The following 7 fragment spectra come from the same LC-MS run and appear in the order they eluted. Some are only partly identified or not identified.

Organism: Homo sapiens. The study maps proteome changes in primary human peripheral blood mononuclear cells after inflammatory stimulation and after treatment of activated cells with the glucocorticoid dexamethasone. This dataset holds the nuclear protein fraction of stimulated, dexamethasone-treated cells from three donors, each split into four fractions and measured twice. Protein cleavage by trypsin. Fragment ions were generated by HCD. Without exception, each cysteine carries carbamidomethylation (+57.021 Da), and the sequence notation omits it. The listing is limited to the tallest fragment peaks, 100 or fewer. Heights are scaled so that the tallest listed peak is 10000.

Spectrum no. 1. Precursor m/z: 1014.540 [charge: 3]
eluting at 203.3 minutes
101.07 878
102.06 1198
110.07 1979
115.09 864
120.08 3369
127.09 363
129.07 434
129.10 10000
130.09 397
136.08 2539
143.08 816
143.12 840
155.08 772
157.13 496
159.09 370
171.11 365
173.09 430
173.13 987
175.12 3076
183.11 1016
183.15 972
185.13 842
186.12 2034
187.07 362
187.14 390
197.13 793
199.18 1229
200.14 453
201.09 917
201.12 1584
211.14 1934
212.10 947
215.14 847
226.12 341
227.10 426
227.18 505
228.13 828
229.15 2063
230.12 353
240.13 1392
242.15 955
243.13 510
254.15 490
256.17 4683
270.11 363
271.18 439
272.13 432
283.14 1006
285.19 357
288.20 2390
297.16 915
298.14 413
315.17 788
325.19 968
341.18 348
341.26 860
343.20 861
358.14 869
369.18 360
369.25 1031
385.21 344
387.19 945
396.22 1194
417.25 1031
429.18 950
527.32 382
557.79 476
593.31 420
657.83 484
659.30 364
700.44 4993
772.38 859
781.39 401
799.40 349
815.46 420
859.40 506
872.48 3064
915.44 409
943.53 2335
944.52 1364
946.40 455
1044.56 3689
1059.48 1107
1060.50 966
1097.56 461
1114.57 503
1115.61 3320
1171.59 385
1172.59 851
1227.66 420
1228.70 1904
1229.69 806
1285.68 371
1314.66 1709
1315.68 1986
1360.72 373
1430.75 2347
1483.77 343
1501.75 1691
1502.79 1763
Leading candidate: AAIISAEGDSKAAELIAN(+0.98)SLATAGDGLIELR
Confidence: high, 98%
Share of listed intensity explained: 41%
Matched peaks:
102.06: Imm-E
115.09: a(2)
143.08: b(2)
175.12: y(1)
212.10: int TAG-H2O
230.12: int TAG
256.17: b(3)
271.18: y(2)-NH3
272.13: int AAE
288.20: y(2)
341.26: a(4)
369.25: b(4)
385.21: int AAEL
387.19: int IAN(+0.98)S
417.25: y(3)
527.32: b(6)
557.79: b(12)++
593.31: b(13)++
657.83: b(14)++
700.44: y(6)
815.46: y(7)
872.48: y(8)
915.44: b(10)
943.53: y(9)
1044.56: y(10)
1097.56: b(12)-NH3
1114.57: b(12)
1115.61: y(11)
1171.59: b(25)++
1228.70: y(12)
1314.66: b(14)
1430.75: y(14)
1483.77: y(15)-H2O

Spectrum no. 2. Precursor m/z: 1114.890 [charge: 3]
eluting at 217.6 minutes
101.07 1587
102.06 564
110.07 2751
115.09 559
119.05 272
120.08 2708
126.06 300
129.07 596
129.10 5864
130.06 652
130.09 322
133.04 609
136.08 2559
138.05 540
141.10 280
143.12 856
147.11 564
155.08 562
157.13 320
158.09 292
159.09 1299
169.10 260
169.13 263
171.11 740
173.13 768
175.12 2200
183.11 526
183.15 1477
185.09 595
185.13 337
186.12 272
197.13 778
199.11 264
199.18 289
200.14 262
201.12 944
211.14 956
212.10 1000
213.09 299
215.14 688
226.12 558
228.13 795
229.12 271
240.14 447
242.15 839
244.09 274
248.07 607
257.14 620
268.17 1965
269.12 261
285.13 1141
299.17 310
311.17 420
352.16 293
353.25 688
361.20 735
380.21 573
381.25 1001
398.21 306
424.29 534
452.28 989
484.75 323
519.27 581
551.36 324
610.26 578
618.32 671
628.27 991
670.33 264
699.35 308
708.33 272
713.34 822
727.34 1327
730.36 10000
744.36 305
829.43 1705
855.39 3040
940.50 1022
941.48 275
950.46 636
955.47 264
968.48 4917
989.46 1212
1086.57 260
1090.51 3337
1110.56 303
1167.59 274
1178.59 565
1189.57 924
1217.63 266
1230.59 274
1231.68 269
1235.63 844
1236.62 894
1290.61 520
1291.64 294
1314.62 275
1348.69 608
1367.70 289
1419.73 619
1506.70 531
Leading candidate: HFIDDVQLPLGLAVASCSQTVTCVPNGTWR at M+1
Confidence: medium, 80%
Could also be: HFIDDVQLPLGLAVASCSQ(+0.98)TVTCVPNGTWR - very low, 10%
A deamidated peptide is hard to tell from a heavier isotope of the unmodified one.
Matched peaks under the best match:
101.07: Imm-Q
110.07: Imm-H
120.08: Imm-F
133.04: Imm-C(cam)
143.12: int LG-CO
157.13: int LA-CO
158.09: y(1)-NH3
159.09: Imm-W
169.13: int VP-CO
171.11: int LG
173.13: int TV-CO
175.12: y(1)
183.11: int TV-H2O
183.15: int LP-CO
185.13: int LA
197.13: int VP
200.14: int VQ-CO
201.12: int TV
211.14: int LP
212.10: int PN
228.13: int VQ
229.12: int ID
242.15: int QL
248.07: int SC
257.14: a(2)
268.17: int PLG
269.12: int PNG
285.13: b(2)
311.17: int VPN
361.20: y(2)
380.21: b(3)-H2O
381.25: int LPLG
398.21: b(3)
452.28: int QLPL
484.75: b(8)++
519.27: y(4)
610.26: b(5)-H2O
618.32: b(11)++
628.27: b(5)
713.34: y(6)-NH3
727.34: b(6)
730.36: y(6)
744.36: y(13)-H2O++
829.43: y(7)
855.39: b(7)
950.46: b(8)-H2O
968.48: b(8)
989.46: y(8)
1090.51: y(9)
1178.59: y(22)-H2O++
1189.57: y(10)
1217.63: b(11)-H2O
1235.63: b(11)
1236.62: b(11) 13C
1290.61: y(11)
1348.69: y(25)-H2O++

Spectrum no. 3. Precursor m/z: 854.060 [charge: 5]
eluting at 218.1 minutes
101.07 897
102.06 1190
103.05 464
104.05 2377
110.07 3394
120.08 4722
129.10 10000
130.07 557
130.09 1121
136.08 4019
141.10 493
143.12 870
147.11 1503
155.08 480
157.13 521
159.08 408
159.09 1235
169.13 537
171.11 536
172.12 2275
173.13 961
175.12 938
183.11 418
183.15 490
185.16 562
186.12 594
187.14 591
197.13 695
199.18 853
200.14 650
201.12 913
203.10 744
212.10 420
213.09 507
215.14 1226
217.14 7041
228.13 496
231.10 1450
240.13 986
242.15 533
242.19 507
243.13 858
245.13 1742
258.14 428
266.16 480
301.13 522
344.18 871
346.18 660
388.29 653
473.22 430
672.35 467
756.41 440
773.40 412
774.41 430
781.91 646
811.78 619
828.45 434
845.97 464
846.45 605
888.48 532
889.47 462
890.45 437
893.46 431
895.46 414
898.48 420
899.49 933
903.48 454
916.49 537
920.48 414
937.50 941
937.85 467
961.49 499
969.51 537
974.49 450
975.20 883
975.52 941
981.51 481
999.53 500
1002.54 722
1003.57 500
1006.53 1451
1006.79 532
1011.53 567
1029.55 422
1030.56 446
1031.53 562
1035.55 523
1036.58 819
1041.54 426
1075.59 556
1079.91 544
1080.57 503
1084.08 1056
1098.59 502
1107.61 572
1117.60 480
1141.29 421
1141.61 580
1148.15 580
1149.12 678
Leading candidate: MLTELEKALN(+0.98)SIIDVYHKYSLIKGNFHAVYRDDLKK
Confidence: low, 50%
Could also be: MLTELEKALNSIIDVYHKYSLIKGNFHAVYRDDLKK at M+1 - low, 40%
A deamidated peptide is hard to tell from a heavier isotope of the unmodified one.
Matched peaks under the best match:
102.06: Imm-E
104.05: Imm-M
110.07: Imm-H
120.08: Imm-F
129.10: y(1)-H2O
130.09: y(1)-NH3
136.08: Imm-Y
147.11: y(1)
217.14: a(2)
245.13: b(2)
344.18: int LTE
346.18: b(3)
388.29: y(3)
473.22: int TELE
773.40: y(13)-NH3++
781.91: y(13)++
845.97: y(14)++
898.48: b(8)-H2O
916.49: b(8)
920.48: y(7)-NH3
937.50: y(7)
1002.54: y(17)++
1029.55: b(9)
1036.58: y(8)
1041.54: b(18)-H2O++
1075.59: y(18)-NH3++
1079.91: y(27)+++
1084.08: y(18)++
1107.61: y(9)
1117.60: y(28)+++
1141.29: y(29)+++
1148.15: y(19)++

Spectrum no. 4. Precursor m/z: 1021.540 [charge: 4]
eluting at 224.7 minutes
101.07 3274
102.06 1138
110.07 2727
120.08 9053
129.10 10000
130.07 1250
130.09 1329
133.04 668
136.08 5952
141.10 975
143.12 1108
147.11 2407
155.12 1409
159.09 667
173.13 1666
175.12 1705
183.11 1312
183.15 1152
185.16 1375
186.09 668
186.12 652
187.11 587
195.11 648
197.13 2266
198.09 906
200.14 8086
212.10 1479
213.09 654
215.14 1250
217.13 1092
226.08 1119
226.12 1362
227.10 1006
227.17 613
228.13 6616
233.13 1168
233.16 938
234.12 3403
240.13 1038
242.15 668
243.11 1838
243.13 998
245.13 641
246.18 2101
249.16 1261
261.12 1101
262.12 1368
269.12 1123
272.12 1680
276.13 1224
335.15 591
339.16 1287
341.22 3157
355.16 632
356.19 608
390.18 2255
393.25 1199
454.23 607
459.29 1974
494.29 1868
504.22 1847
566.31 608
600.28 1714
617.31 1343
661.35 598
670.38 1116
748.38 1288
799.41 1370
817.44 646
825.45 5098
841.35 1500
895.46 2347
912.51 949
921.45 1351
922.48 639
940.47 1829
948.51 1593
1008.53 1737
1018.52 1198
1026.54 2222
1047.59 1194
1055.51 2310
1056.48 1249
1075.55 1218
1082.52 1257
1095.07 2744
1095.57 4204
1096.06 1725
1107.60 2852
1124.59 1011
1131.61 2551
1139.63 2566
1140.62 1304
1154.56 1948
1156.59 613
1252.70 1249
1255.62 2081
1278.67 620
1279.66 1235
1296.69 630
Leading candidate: NFQNIFPPSATLHLSNIPPSVSEEDLKVLFSSN(+0.98)GGVVK
Confidence: fairly high, 90%
Share of listed intensity explained: 37%
Matched peaks:
101.07: Imm-Q
102.06: Imm-E
110.07: Imm-H
120.08: Imm-F
129.10: y(1)-H2O
130.09: y(1)-NH3
147.11: y(1)
173.13: y(3)++
234.12: a(2)
246.18: y(2)
262.12: b(2)
356.19: int QNI
390.18: b(3)
454.23: int PPSAT
459.29: y(5)
504.22: b(4)
600.28: b(5)-NH3
617.31: b(5)
661.35: y(7)
748.38: y(8)
895.46: y(9)
940.47: b(8)-H2O
1008.53: y(10)
1095.07: y(21)++
1095.57: y(21)++ 13C
1107.60: y(11)

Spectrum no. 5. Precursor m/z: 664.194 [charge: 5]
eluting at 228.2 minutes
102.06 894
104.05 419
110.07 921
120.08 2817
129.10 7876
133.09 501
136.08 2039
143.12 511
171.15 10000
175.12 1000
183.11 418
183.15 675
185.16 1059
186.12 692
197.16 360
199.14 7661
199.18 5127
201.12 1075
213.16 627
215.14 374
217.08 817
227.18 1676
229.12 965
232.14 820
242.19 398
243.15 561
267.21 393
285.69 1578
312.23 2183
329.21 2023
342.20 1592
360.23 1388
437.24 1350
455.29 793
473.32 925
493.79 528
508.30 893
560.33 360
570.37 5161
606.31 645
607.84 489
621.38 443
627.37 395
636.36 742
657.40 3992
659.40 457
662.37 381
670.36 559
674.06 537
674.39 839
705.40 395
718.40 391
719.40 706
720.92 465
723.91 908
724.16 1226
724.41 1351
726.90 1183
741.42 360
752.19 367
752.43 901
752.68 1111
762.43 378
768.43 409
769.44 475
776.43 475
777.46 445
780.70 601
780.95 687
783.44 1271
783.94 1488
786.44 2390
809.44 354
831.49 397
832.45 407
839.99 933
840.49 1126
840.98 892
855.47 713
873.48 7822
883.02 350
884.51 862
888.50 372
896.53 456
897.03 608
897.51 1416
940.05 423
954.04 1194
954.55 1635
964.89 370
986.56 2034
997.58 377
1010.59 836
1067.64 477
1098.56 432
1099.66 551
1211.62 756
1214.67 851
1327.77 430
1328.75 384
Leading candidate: VVLIGGKPDRVVECIKIILDLISESPIKGR
Confidence: high, 99%
Share of listed intensity explained: 58%
Matched peaks:
102.06: Imm-E
171.15: a(2)
175.12: y(1)
183.11: int IS-H2O
185.16: int VL-CO
186.12: int GK
199.14: b(2)
199.18: int LI-CO
201.12: int IS
213.16: int VL
217.08: int SE
227.18: int LI
229.12: int VE
232.14: y(2)
242.19: int IK
243.15: int GGK
285.69: y(5)++
312.23: b(3)
329.21: y(6)++
342.20: int ILD
360.23: y(3)
437.24: y(8)++
455.29: int IILD
473.32: y(4)
493.79: y(9)++
570.37: y(5)
607.84: y(11)++
657.40: y(6)
720.92: y(13)++
768.43: y(7)-H2O
777.46: y(14)++
786.44: y(7)
855.47: y(8)-H2O
873.48: y(8)
986.56: y(9)
1099.66: y(10)
1214.67: y(11)
1327.77: y(12)

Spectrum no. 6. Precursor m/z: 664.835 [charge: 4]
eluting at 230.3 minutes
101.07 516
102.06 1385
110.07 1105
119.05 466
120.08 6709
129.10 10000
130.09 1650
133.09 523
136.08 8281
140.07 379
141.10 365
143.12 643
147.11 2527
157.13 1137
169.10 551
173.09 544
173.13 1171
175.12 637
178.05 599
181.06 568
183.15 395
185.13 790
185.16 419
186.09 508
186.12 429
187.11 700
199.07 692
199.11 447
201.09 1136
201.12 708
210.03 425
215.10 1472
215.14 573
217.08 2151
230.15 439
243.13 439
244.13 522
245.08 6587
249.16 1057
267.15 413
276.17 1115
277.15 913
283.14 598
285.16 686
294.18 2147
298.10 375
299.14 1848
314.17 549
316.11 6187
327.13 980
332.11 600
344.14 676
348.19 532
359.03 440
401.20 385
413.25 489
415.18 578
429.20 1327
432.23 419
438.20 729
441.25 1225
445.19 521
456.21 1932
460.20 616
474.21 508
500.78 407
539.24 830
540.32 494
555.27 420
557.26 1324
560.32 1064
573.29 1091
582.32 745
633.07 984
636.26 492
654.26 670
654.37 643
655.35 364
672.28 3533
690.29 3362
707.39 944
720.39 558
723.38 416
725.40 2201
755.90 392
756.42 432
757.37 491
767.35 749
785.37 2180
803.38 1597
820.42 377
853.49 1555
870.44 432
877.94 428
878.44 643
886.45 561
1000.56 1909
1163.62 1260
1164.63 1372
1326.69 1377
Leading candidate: ETKDTDIVDEAIYYFKANVFFK
Confidence: high, 99%
Share of listed intensity explained: 79%
Matched peaks:
102.06: a(1)
120.08: Imm-F
129.10: y(1)-H2O
130.09: y(1)-NH3
136.08: Imm-Y
147.11: y(1)
157.13: int AI-CO
173.09: int EA-CO
185.13: int AI
186.09: int AN
187.11: int VD-CO
199.07: int DT-H2O
201.09: int EA
215.10: int VD
217.08: int DT
230.15: int TK
244.13: int KD
245.08: int DE
276.17: y(2)-H2O
277.15: y(2)-NH3
285.16: int ANV
294.18: y(2)
298.10: int DEA-H2O
299.14: int YY-CO
314.17: int EAI
316.11: int DEA
327.13: int YY
332.11: int DTD
344.14: int VDE
348.19: int AIY
413.25: int KANV
415.18: int VDEA
429.20: int DEAI
432.23: int ANVF
441.25: y(3)
445.19: int DTDI
456.21: b(4)-H2O
460.20: int KDTD
500.78: y(8)++
540.32: y(4)
557.26: b(5)-H2O
582.32: y(9)++
654.37: y(5)
672.28: b(6)-H2O
690.29: b(6)
720.39: y(11)++
725.40: y(6)
755.90: y(12)++
785.37: b(7)-H2O
803.38: b(7)
820.42: y(13)++
853.49: y(7)
877.94: y(14)++
878.44: y(14)++ 13C
1000.56: y(8)
1163.62: y(9)
1164.63: y(9) 13C
1326.69: y(10)

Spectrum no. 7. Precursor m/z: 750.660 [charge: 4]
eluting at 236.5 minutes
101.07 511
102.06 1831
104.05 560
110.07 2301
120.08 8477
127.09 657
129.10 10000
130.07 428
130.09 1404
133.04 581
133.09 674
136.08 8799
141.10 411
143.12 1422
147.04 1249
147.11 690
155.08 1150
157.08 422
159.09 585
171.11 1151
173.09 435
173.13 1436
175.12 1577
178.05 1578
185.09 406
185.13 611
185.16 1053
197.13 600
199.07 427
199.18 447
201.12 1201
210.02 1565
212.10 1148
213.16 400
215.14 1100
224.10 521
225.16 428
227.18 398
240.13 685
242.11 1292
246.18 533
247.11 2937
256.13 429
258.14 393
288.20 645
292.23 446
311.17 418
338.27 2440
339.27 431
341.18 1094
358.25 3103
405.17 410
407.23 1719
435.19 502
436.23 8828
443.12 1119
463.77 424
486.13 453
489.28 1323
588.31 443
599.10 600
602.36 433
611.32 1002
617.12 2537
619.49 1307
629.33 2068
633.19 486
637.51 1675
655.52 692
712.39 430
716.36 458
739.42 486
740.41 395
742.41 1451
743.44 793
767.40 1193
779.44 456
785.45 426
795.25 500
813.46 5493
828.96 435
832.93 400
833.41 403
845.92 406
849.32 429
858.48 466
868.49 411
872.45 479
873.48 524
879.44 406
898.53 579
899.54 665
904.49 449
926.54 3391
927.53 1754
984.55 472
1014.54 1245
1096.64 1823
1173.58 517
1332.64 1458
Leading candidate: SRGALGSIALLGLVGTTVCSAFQHLGWVK at M+1
Confidence: fairly high, 90%
Share of listed intensity explained: 45%
Matched peaks:
101.07: Imm-Q
110.07: Imm-H
120.08: Imm-F
129.10: y(1)-H2O
130.09: y(1)-NH3
133.04: Imm-C(cam)
147.11: y(1)
159.09: Imm-W
240.13: int LGS-H2O
246.18: y(2)
258.14: int LGS
407.23: b(9)++
436.23: int QHLG
463.77: b(10)++
489.28: y(4)
602.36: y(5)
611.32: b(7)-H2O
629.33: b(7)
716.36: y(12)++
739.42: y(6)
742.41: b(8)
813.46: b(9)
845.92: y(15)++
926.54: b(10)
1014.54: y(8)
1096.64: b(12)
1332.64: y(11)